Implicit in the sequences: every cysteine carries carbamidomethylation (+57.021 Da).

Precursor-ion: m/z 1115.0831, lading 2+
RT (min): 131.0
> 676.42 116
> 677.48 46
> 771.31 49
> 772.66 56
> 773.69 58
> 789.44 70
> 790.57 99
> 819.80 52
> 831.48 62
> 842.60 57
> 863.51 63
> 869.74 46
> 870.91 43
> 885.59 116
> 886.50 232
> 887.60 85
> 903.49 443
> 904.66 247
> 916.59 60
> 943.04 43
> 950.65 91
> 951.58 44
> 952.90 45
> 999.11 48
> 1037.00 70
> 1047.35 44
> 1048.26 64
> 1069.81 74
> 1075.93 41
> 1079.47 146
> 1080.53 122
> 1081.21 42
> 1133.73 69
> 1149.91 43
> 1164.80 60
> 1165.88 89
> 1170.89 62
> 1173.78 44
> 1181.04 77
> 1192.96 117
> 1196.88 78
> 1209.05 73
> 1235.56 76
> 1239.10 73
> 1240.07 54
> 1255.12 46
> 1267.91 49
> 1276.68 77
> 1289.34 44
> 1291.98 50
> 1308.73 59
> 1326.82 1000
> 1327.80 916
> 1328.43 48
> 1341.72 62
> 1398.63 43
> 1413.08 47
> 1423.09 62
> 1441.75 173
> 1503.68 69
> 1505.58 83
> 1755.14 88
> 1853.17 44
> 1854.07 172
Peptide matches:
  DQFTAIINPPQACILAVGTTV (good)
Modifications: only the fixed ones
Chemical formula: C99H161N25O31S
Theoretical neutral mass: 2228.1511 Da
Precursor error: +0.2 ppm
Matched intensity: 53%
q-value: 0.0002
Organism: Schizosaccharomyces pombe
Observed mass: 2228.152 Da
Labelled peaks: 1326.82 y13, 1327.80 y13 13C, 903.49 b8, 904.66 b8 13C, 886.50 b8-NH3, 1079.47 b10-H2O, 1080.53 b10-H2O 13C, 676.42 b6, 885.59 b8-H2O, 887.60 b8-NH3 13C, 789.44 b7, 1308.73 y13-H2O, 773.69 y8, 677.48 b6 13C, 1853.17 b17

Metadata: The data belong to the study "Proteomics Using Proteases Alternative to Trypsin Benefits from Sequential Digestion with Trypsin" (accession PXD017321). The sample was prepared from Schizosaccharomyces pombe OY26. Conditions of this sample: strain: oy26; material: whole cell lysate; extract: in-gel digest with AspN. The enzyme used for digestion was Asp-N. MS/MS on LTQ Orbitrap Elite, fragmentation by CID. Fragment masses are of low resolution, good to about 0.5 m/z.